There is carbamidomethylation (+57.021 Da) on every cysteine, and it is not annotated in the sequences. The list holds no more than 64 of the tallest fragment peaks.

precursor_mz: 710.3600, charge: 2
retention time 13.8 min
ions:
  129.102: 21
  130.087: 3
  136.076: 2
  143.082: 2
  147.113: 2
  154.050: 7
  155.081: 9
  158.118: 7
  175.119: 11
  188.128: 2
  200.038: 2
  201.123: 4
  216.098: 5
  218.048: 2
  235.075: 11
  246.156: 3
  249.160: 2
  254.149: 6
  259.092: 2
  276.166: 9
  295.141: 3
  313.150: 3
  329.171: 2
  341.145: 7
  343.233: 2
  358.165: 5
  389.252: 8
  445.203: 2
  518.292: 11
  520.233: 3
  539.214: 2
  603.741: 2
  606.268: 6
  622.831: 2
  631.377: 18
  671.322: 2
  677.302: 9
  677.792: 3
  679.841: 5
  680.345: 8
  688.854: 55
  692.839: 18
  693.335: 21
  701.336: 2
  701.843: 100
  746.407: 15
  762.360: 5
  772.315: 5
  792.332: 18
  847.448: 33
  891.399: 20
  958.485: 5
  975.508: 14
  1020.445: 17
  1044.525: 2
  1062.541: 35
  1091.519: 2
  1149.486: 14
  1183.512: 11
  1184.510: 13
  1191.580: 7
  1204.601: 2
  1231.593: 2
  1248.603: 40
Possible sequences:
  [+43.0058]-KGESQTDIEITR, probability 0.99
Chemical formula: C57H98N18O24
Calculated mass: 1418.7001 Da
Mass error: +3.7 ppm
Protein match: T-complex protein 1 subunit gamma (CCT3, P49368)
Protein positions: 249-260
Species: Homo sapiens
Precursor neutral mass: 1418.705 Da
Matched peaks:
* 175.12 = y1
* 216.10 = internal-SQ
* 276.17 = y2
* 341.15 = b3-17
* 389.25 = y3
* 445.20 = b4
* 518.29 = y4
* 631.38 = y5
* 701.84 = precursor-17(2+)
* 746.41 = y6
* 772.32 = b7-17
* 847.45 = y7
* 958.49 = y8-17
* 975.51 = y8
* 1044.53 = y9-18
* 1062.54 = y9
* 1191.58 = y10
* 1248.60 = y11

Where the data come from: Sample from Homo sapiens. Digestion was done with trypsin. The fragmentation method was HCD.